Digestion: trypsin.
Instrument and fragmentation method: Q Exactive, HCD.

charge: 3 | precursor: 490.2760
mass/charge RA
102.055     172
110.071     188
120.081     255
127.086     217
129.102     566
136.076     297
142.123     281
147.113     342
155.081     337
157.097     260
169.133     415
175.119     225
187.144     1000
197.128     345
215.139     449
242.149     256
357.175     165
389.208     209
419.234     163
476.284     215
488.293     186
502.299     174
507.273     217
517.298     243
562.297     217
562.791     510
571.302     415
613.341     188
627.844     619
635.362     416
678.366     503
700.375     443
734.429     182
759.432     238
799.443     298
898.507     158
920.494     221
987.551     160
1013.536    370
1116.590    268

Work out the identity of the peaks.
187.144 -> a2+; 627.844 -> y10++; 129.102 -> y1-H2O+; 562.791 -> y9-NH3++; 678.366 -> y11++; 215.139 -> b2+; 700.375 -> y5+; 571.302 -> b5+; 1013.536 -> y8+; 197.128 -> b2-H2O+; 147.113 -> y1+; 799.443 -> y6+; 242.149 -> int. LQ; 507.273 -> y8++; 562.297 -> y9-H2O++; 476.284 -> y3+; 110.071 -> imm H; 613.341 -> y4+; 357.175 -> int. LQD; 898.507 -> y7+

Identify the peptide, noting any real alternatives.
{"ITLQDVVSHSK(gg)K": "very strong"}

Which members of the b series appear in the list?
b2 and b5.